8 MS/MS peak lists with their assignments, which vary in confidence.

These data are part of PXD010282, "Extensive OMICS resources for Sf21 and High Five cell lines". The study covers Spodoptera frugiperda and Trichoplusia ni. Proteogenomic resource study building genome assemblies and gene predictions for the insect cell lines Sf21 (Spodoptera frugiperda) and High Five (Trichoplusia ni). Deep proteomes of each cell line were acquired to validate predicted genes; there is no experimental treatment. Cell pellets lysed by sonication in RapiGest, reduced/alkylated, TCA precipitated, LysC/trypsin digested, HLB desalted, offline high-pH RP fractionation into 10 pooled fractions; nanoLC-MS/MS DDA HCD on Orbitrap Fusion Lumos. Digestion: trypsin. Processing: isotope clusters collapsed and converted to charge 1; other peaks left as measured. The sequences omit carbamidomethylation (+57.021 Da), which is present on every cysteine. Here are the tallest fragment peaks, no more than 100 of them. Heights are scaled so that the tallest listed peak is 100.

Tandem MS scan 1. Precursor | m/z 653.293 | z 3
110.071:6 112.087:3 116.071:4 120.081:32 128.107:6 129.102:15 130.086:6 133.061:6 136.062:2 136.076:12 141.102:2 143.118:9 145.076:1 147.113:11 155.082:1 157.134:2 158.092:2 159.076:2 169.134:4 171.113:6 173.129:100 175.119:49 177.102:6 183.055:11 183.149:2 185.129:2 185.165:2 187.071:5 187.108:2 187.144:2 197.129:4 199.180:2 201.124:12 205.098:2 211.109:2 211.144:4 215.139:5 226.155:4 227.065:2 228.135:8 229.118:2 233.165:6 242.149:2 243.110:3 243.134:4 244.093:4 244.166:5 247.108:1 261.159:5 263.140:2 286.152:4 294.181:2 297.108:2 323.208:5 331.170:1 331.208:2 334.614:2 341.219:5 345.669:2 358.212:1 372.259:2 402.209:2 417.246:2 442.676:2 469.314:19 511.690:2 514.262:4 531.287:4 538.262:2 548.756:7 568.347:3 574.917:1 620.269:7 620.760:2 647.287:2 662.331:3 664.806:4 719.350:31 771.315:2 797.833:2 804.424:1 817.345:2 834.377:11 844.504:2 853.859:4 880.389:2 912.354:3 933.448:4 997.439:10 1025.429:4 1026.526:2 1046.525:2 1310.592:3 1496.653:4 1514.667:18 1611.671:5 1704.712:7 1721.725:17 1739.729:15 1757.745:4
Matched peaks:
- 173.13: a2
- 175.12: y1
- 719.35: y6
- 1514.67: y13
- 1739.73: y15-H2O
- 201.12: b2
- 834.38: y7
- 997.44: a9
- 228.14: internal-NL
- 1611.67: y14-H2O
- 215.14: internal-LE-CO
- 514.26: y4-NH3
- 531.29: y4
- 243.13: internal-LE
- 244.09: internal-QD
- 1496.65: y13-H2O
- 286.15: y2-H2O
- 933.45: y8
- 1757.75: y15
- 1025.43: b9
- 112.09: immonium R-NH3
- 662.33: y5
- 912.35: b8
- 158.09: y1-NH3
- 417.25: y3
- 817.35: y7-NH3
- 242.15: internal-IQ
- 1046.53: y9
- 647.29: precursor-H2O^3
Sequence: SIQDGEMLLVDGMNLER with a calcium ion in place of two protons (+37.947 Da) (unlocalised)
Assignment confidence: good, 90%
Observed mass: 1956.857 Da

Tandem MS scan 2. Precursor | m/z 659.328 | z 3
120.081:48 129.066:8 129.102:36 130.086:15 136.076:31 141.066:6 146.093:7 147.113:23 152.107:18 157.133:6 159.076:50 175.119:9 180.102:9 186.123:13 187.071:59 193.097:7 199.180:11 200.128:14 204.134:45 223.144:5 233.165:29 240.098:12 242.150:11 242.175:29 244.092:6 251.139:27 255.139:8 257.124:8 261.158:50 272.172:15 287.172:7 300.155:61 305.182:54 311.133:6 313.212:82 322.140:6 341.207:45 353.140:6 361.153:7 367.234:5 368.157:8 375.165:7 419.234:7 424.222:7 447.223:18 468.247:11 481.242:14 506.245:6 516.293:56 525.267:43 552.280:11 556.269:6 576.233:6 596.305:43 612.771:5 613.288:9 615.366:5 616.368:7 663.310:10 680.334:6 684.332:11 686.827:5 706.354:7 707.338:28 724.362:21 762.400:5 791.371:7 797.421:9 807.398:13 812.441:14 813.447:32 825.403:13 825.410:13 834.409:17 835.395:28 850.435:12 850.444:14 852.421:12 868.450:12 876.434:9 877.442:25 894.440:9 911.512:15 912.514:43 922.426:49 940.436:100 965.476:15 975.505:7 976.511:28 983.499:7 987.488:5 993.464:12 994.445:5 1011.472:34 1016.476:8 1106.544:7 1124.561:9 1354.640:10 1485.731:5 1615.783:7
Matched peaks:
- 940.44: b8
- 300.16: b3
- 187.07: b2
- 305.18: y3
- 261.16: internal-LF
- 159.08: a2
- 922.43: b8-H2O
- 120.08: immonium F
- 204.13: y2
- 596.31: y6
- 525.27: y5
- 129.10: y1-H2O
- 1011.47: b9
- 136.08: immonium Y
- 233.17: internal-LF-CO
- 707.34: y7-NH3
- 835.40: y8-NH3
- 147.11: y1
- 724.36: y7
- 447.22: b4
- 834.41: y8-H2O
- 130.09: y1-NH3
- 186.12: y2-H2O
- 852.42: y8
- 993.46: b9-H2O
- 242.15: internal-IQ
- 468.25: y4
- 1124.56: b10
- 257.12: internal-QQ
- 129.07: internal-AG
- 287.17: y3-H2O
- 706.35: y7-H2O
- 1106.54: b10-H2O
- 322.14: internal-GYT
- 994.45: b9-NH3
Sequence: DALFLIQDAIQQAGYTGK plus an aluminium ion in place of three protons (+23.958 Da), site not determined
Assignment confidence: good, 90%
Observed mass: 1974.962 Da

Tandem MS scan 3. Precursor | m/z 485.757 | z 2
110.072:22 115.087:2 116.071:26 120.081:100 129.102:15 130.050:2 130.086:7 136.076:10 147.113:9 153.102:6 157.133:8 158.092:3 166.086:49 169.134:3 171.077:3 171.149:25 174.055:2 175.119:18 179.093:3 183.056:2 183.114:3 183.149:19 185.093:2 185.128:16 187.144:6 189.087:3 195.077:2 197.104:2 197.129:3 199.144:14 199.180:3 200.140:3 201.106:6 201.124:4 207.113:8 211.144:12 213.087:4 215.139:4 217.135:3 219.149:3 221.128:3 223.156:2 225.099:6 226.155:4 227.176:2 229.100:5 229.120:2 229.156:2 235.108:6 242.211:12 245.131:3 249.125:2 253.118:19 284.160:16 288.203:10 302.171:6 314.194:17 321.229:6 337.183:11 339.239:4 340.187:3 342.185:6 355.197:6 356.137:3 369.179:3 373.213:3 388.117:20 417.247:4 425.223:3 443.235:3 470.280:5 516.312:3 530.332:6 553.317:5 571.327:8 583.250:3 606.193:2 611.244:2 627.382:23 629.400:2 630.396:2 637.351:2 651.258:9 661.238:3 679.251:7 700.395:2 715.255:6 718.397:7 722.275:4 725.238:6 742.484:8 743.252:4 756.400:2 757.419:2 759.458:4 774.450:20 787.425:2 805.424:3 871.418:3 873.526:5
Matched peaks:
- 120.08: immonium F
- 166.09: y1
- 253.12: y2
- 571.33: b5
- 718.40: b6
- 235.11: y2-H2O
- 342.19: internal-PLM
- 321.23: b3-H2O
- 470.28: b4
- 553.32: b5-H2O
- 226.16: b2
- 339.24: b3
- 805.42: b7
- 443.24: internal-PLMT
- 787.43: b7-H2O
Sequence: KPLMTFSF
Assignment confidence: firm, 99%
Explained intensity: 29%; Taxon: Spodoptera frugiperda; Observed mass: 969.499 Da

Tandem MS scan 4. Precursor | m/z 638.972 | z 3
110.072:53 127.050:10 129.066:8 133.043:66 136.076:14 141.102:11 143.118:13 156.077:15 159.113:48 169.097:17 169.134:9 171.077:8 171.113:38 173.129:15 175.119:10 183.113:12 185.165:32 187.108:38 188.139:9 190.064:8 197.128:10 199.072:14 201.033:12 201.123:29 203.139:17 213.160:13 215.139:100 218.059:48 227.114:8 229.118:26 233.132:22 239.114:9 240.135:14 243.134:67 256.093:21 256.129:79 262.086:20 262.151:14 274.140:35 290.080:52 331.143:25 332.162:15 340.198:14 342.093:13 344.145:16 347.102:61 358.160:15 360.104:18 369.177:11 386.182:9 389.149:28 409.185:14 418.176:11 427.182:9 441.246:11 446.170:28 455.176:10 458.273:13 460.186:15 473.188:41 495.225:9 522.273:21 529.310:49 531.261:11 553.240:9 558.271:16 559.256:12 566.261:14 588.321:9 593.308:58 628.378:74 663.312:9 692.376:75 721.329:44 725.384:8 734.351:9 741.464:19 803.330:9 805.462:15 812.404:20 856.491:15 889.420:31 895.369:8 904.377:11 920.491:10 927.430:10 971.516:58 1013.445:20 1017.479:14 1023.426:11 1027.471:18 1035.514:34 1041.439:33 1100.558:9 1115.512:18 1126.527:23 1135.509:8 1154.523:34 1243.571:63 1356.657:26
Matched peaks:
- 133.04: immonium C(cam)
- 1243.57: y12
- 110.07: immonium H
- 171.11: b2
- 1356.66: y13
- 331.14: b3
- 812.40: y7
- 1115.51: y10
- 203.14: y2
- 460.19: b4
- 340.20: y3
- 143.12: a2
- 559.26: b5
- 441.25: y4
- 531.26: a5
- 927.43: y8
Sequence: IGCEVIGASTDSHFTHLA
Assignment confidence: good, 90%
Explained intensity: 17%; Observed mass: 1913.894 Da

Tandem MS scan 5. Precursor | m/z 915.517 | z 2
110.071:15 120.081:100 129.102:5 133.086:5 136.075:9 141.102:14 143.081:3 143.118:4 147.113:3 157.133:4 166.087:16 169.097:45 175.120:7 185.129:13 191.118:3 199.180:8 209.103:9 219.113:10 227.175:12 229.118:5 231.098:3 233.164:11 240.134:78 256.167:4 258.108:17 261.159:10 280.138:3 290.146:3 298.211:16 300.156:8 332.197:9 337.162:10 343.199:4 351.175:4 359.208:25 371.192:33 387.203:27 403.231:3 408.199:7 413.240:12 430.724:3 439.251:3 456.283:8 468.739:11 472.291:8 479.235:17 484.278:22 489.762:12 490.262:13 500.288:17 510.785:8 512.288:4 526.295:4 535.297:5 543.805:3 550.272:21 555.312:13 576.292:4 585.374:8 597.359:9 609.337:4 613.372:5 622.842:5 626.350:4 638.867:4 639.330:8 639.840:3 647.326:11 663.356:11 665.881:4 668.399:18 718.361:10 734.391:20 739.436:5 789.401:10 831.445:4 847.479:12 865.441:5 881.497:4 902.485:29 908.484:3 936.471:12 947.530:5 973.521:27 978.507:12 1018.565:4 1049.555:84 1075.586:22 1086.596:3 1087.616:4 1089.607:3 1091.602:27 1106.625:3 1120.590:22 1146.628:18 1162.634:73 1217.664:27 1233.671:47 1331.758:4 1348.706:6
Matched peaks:
- 902.49: b8
- 227.18: b2
- 647.33: b5
- 261.16: y2
- 718.36: b6
- 789.40: b7
- 199.18: a2
- 129.10: y1-H2O
- 343.20: y3-NH3
- 147.11: y1
Sequence: LLPS[Phospho]RAALVLTPSAVNK
Assignment confidence: speculative, 30%
Observed mass: 1829.019 Da

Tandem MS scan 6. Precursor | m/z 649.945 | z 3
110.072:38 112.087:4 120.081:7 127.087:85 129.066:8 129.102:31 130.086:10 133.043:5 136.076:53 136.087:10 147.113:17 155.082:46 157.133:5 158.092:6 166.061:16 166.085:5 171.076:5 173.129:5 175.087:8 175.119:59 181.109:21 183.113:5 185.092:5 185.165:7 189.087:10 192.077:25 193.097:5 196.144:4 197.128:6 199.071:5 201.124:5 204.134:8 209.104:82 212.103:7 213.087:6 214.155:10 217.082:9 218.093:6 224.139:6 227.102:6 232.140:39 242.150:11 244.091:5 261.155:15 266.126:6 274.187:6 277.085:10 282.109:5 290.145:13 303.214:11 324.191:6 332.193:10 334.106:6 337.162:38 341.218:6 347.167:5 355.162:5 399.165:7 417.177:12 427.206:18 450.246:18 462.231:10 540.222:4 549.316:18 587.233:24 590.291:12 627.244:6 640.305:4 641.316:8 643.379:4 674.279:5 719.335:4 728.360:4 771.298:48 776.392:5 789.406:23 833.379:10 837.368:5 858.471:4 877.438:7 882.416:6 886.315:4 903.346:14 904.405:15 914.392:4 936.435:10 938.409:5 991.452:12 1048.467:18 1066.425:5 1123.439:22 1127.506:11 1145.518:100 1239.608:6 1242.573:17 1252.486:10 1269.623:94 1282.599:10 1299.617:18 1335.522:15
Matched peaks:
- 209.10: b2
- 175.12: y1
- 136.08: immonium Y
- 771.30: y5-H2O
- 110.07: immonium H
- 337.16: b3
- 587.23: y4
- 1123.44: y8
- 181.11: a2
- 450.25: b4
- 427.21: y3
- 549.32: b5
- 1335.52: y10-CH4SO
- 903.35: y6
- 290.15: y2
- 1252.49: y9
- 341.22: internal-QLV
- 158.09: y1-NH3
- 882.42: b8
- 334.11: internal-M[Oxidation]EG
- 1066.43: y7
- 133.04: immonium C(cam)
- 112.09: immonium R-NH3
Sequence: AHQLVM[Oxidation]EGYNW[Oxidation]CHDR
Assignment confidence: fair, 75%
Observed mass: 1946.813 Da

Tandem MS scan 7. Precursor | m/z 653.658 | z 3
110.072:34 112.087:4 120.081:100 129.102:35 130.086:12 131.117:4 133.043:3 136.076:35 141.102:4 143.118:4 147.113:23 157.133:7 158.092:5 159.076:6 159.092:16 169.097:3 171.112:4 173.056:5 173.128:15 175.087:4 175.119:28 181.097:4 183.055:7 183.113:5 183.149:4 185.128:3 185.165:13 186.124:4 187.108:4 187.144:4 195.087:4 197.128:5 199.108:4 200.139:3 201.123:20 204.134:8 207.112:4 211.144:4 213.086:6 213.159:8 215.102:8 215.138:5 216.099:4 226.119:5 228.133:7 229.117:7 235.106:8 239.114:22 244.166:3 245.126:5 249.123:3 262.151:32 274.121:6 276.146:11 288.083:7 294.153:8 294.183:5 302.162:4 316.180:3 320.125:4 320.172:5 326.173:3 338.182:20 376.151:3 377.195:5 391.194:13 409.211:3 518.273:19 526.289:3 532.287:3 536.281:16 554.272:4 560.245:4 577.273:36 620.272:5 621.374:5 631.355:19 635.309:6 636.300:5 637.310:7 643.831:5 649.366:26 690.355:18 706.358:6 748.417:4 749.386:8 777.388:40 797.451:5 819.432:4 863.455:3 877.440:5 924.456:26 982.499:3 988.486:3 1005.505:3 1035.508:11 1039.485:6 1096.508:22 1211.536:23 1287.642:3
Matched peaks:
- 120.08: immonium F
- 777.39: y6
- 577.27: y4
- 110.07: immonium H
- 262.15: y2
- 175.12: y1
- 649.37: b6
- 924.46: y7
- 1211.54: y10
- 239.11: b2
- 1096.51: y9
- 201.12: internal-TV
- 338.18: b3
- 631.36: b6-H2O
- 518.27: b5-H2O
- 690.36: y5
- 536.28: b5
- 159.09: immonium W
- 173.13: internal-TV-CO
- 391.19: y3
- 185.17: internal-LV-CO
- 1035.51: b10
- 235.11: internal-FS
- 213.16: internal-LV
- 215.10: internal-VD
- 288.08: internal-DDG
- 635.31: b12^2
- 245.13: y2-NH3
- 320.17: b3-H2O
- 158.09: y1-NH3
- 197.13: internal-VP
- 215.14: internal-TL
- 621.37: a6
- 173.06: internal-DG
- 183.11: internal-TV-H2O
- 187.14: internal-TL-CO
- 187.11: internal-VD-CO
- 171.11: internal-PT-CO
- 560.25: y4-NH3
- 181.10: internal-PT-H2O
- 207.11: internal-FS-CO
- 320.13: internal-DGF
- 199.11: internal-PT
- 112.09: immonium R-NH3
- 526.29: internal-PTLVD
- 316.18: b6-H2O^2
- 863.46: b8
Sequence: HTVPTLVDDGFSIWESR
Assignment confidence: firm, 98%
Explained intensity: 67%; Taxon: Spodoptera frugiperda; Observed mass: 1957.952 Da

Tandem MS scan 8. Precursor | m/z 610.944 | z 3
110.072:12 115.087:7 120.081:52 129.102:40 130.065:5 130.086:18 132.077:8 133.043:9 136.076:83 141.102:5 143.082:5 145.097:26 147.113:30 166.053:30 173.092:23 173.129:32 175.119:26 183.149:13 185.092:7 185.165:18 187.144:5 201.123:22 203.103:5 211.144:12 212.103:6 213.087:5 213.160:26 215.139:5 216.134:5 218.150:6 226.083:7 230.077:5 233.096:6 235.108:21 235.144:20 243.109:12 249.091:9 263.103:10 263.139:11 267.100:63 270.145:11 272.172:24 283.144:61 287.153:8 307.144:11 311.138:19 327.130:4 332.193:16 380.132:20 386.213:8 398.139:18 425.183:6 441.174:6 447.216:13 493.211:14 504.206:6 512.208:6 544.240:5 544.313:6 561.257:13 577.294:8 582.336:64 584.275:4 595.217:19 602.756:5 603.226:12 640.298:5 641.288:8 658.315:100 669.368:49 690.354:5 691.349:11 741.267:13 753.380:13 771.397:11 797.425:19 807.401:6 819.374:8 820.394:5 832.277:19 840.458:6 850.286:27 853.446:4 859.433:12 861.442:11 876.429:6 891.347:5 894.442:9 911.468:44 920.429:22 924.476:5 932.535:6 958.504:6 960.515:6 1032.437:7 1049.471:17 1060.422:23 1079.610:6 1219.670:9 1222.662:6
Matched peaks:
- 658.32: y6
- 129.10: y1-H2O
- 147.11: y1
- 850.29: b7
- 1060.42: b9
- 201.12: y2-NH3
- 832.28: b7-H2O
- 130.09: y1-NH3
- 332.19: y3
- 561.26: y5
- 447.22: y4
- 603.23: b5
- 771.40: y7
- 133.04: immonium C(cam)
- 641.29: y6-NH3
- 218.15: y2
- 512.21: internal-PNN[Deamidated]NA
- 441.17: internal-PNN[Deamidated]N
- 544.24: y5-NH3
- 216.13: a2
- 327.13: internal-PNN[Deamidated]
Sequence: KDDEDCSPLLPNN[Deamidated]NAK
Assignment confidence: good, 90%
Runners-up: KDDEDCSPLLPNNN[Deamidated]AK (speculative, 5%)
Same sequence; the site is what is uncertain.
Explained intensity: 25%; Observed mass: 1829.810 Da